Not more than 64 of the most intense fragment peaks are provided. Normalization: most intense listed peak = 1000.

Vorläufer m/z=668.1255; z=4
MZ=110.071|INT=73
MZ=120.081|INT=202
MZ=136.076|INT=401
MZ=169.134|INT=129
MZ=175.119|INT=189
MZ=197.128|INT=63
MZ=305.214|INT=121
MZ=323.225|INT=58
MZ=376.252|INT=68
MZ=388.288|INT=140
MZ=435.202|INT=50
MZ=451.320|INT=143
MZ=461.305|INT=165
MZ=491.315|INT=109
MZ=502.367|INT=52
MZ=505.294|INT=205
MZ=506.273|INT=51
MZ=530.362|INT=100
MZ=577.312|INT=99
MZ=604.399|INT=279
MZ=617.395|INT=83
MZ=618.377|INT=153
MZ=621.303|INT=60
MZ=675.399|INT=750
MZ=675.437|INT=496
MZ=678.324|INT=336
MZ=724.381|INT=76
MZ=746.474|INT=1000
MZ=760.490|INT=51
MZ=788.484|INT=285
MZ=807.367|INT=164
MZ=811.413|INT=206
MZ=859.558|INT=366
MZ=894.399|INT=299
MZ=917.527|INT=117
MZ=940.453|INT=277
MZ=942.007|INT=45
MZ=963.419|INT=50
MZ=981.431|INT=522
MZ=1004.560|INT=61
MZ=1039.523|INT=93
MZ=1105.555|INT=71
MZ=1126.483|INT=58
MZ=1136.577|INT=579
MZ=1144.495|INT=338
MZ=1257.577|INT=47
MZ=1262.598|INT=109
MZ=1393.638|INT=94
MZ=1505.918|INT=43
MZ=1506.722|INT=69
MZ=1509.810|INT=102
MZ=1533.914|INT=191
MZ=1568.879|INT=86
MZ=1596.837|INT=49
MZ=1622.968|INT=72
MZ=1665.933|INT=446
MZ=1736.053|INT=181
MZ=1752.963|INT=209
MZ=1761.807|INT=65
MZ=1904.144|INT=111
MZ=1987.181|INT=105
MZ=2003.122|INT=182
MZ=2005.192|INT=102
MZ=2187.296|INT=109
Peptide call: [+304.2071]-AELGLESPK[+304.2071]PVESFASMLR
Assignment confidence: near certain, 99%
Not ruled out: none in contention
Theoretical neutral mass: 2668.4755 Da | Share of listed intensity explained: 40% | Protein: RCG41402, isoform CRA_c (Mrps28, A6IH67) | Precursor neutral mass: 2668.473 Da
Peaks accounted for: immonium F 120.081 | y1+ 175.119 | cleaved tag 305.214 | b1+ 376.252 | b2+ 505.294 | y4+ 506.273 | y5+ 577.312 | internal SPK[+304.2071] 617.395 | b3+ 618.377 | b4+ 675.399 | y6+ 724.381 | a5+ 760.490 | b5+ 788.484 | y7+ 811.413 | b6+ 917.527 | y8+ 940.453 | b7+ 1004.560 | y9+ 1039.523 | y10+ 1136.577 | a9+ 1505.918 | b9+ 1533.914 | y11+ 1568.879 | y12+ 1665.933 | y13+ 1752.963
Probable second peptide in the scan: [+304.2071]-SVLAALYSSEGSVMER/3 at m/z 668.35, with y3+ 435.202 | b2+ 491.315 | b3+ 604.399 | y5+ 621.303 | b4+ 675.437 | y6+ 678.324 | b5+ 746.474 | y7+ 807.367 | b6+ 859.558 | y8+ 894.399 | y9+ 981.431 | y10+ 1144.495 | y11+ 1257.577

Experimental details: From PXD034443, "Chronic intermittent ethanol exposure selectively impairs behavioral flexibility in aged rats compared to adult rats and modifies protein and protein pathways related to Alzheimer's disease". Taxon: Rattus norvegicus. The sample: material: hippocampus; time: young adult (8 weeks old at start); tmt mix: ethanol gavage and water gavage rats; fraction: 9. Proteolysis: trypsin. These spectra were measured on Q Exactive HF.